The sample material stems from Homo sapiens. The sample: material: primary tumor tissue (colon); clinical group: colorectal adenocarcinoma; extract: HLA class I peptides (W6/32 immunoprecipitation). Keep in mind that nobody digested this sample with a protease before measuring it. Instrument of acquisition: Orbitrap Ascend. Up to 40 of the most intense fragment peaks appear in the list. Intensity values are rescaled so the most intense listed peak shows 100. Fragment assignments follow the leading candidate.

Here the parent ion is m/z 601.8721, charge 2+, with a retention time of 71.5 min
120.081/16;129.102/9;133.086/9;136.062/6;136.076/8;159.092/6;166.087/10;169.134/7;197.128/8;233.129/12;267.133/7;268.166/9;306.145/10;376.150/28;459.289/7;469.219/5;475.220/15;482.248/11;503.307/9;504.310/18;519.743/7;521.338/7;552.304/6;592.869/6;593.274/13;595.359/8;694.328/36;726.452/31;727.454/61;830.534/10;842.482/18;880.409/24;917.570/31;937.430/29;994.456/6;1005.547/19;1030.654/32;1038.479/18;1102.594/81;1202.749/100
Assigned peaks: 830.534 [y7]; 917.570 [y8]; 459.289 [y8^2+]; 1030.654 [y9]; 129.102 [y1-H2O]; 268.166 [b3-H2O]; 592.869 [parent-H2O^2+]
Candidate: ATLSELKTVLK, highly likely
Calculated mass: 1201.7282 Da
Precursor mass error: +1.2 ppm
Intensity explained: 14%
Bond coverage: 3 of 10
Protein: ATP synthase peripheral stalk subunit OSCP, mitochondrial (ATP5PO, P48047)
Species: Homo sapiens
Neutral mass: 1201.730 Da
Likely also present: RPNNPDWGTF (2+), giving 166.087 [y1]; 267.133 [y2]; 482.248 [b4]; 694.328 [b6]; 880.409 [b7]; 937.430 [b8]; 1038.479 [b9]